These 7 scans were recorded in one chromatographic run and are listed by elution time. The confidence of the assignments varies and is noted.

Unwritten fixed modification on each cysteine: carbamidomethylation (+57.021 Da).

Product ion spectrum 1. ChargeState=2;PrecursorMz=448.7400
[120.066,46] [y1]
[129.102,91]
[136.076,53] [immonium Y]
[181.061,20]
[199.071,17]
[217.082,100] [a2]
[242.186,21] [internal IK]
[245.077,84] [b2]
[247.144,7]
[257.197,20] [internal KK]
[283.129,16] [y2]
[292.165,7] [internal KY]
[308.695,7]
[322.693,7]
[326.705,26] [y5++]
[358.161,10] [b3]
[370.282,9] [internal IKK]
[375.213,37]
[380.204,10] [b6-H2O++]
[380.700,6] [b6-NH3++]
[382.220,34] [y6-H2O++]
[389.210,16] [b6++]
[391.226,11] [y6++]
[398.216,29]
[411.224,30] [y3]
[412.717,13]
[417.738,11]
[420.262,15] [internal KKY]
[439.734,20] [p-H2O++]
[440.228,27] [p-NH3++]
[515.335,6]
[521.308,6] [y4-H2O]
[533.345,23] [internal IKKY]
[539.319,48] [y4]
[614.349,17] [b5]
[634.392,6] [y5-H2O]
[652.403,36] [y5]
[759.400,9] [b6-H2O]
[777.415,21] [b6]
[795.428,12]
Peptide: DEIKKYT
Assignment confidence: 0.99
Elemental formula: C40H65N9O14 | Monoisotopic mass: 895.4651 Da | Backbone bonds with an ion: 6 of 6 | Neutral mass: 895.465 Da

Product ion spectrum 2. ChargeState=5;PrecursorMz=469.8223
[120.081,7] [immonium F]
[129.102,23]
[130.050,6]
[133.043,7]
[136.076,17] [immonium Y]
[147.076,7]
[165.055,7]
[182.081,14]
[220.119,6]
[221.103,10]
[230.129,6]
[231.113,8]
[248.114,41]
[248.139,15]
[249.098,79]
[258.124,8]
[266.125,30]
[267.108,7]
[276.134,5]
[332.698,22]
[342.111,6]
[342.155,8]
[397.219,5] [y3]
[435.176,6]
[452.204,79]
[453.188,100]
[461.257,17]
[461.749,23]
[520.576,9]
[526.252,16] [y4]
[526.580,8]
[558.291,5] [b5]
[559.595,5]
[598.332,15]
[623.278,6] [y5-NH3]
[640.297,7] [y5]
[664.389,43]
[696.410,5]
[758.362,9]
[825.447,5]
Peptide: KADKDYHFKVDNDENEHQL
Assignment confidence: 0.60
Neutral mass: 2344.075 Da

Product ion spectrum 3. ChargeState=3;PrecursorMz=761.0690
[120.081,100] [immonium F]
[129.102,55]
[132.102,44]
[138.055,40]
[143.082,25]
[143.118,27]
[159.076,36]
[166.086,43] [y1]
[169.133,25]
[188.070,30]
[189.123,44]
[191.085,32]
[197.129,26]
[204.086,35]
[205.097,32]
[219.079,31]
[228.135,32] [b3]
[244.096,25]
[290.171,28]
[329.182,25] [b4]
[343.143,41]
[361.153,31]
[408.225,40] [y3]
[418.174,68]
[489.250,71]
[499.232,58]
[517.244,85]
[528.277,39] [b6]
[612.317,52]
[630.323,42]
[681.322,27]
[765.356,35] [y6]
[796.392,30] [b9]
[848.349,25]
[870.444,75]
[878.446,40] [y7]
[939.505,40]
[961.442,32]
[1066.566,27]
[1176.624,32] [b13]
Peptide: GGLTQAPGNPVLAVQINQDKNF
Assignment confidence: 0.90
Elemental formula: C100H161N29O32 | Monoisotopic mass: 2280.1862 Da | Backbone bonds with an ion: 9 of 21 | Neutral mass: 2280.185 Da

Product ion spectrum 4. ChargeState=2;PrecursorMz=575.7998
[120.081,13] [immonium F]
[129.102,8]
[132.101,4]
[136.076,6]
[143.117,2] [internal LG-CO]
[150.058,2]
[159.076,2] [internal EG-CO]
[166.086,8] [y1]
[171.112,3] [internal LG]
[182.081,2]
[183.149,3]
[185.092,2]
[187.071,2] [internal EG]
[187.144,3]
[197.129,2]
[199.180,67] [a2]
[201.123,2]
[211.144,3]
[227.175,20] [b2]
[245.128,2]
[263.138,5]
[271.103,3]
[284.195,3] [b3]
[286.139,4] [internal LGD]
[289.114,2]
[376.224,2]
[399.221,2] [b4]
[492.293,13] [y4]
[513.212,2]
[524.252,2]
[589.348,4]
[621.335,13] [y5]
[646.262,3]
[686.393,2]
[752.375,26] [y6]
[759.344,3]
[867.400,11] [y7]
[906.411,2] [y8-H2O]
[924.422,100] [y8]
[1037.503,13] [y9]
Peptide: LLGDMEGRLF
Assignment confidence: 0.99
Elemental formula: C51H83N13O15S | Monoisotopic mass: 1149.5852 Da | Backbone bonds with an ion: 7 of 9 | Neutral mass: 1149.585 Da

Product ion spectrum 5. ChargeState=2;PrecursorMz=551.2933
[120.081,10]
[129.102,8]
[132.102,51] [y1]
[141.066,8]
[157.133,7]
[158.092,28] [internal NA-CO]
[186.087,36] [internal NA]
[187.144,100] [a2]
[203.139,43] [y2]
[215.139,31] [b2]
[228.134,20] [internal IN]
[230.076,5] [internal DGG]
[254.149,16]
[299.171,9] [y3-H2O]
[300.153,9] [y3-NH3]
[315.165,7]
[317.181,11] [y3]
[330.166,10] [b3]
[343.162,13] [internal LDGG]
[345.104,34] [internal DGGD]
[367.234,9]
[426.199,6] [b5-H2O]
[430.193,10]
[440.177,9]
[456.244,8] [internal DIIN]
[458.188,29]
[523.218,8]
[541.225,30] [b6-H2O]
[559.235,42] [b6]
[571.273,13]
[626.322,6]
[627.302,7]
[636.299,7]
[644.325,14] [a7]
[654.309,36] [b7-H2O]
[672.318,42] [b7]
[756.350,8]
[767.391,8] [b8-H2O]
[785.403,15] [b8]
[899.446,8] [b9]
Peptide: TLDGGDIINAL
Assignment confidence: 0.99
Elemental formula: C47H80N12O18 | Monoisotopic mass: 1100.5714 Da | Backbone bonds with an ion: 7 of 10 | Neutral mass: 1100.572 Da

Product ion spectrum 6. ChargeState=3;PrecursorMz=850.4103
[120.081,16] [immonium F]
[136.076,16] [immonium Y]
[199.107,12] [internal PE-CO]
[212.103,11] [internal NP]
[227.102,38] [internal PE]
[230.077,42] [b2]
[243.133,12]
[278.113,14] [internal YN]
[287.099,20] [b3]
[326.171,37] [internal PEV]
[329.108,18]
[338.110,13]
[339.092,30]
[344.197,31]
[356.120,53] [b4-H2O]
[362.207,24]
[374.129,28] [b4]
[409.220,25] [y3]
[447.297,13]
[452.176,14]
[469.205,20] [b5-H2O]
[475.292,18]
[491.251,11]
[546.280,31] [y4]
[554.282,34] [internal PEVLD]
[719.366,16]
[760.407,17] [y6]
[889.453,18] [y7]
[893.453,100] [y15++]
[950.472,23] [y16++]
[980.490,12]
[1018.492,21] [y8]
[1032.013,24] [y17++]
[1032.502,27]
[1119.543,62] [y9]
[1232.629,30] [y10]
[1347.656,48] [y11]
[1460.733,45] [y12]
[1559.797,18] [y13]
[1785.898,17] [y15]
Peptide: DNGSIYNPEVLDITEETLHSRF
Assignment confidence: 0.99
Elemental formula: C111H169N29O40 | Monoisotopic mass: 2548.2082 Da | Backbone bonds with an ion: 16 of 21 | Neutral mass: 2548.209 Da

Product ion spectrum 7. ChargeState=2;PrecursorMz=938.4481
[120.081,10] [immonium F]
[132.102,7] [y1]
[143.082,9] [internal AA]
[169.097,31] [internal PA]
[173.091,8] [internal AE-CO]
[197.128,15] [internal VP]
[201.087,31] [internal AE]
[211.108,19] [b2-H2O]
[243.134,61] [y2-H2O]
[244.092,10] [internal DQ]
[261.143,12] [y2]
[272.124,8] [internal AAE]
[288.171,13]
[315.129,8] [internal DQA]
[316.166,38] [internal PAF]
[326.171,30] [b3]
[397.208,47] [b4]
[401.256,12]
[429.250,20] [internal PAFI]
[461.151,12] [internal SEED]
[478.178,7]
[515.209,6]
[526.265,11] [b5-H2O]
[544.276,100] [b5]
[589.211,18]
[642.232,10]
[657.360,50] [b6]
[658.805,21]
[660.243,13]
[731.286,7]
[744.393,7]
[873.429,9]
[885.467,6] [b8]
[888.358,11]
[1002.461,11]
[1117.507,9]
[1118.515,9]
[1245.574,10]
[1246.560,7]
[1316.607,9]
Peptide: (+42.01)-SVPAFIDISEEDQAAEL
Assignment confidence: 0.90
Elemental formula: C82H126N18O32 | Monoisotopic mass: 1874.8786 Da | Backbone bonds with an ion: 7 of 16 | Neutral mass: 1874.882 Da

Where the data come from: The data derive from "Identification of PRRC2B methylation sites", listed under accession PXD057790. organism=Homo sapiens. Recorded for this sample: strain: HEK 293T; extract: chymotrypsin digest. enzyme=chymotrypsin. The mass spectrometer used was Q Exactive, with HCD as the fragmentation method.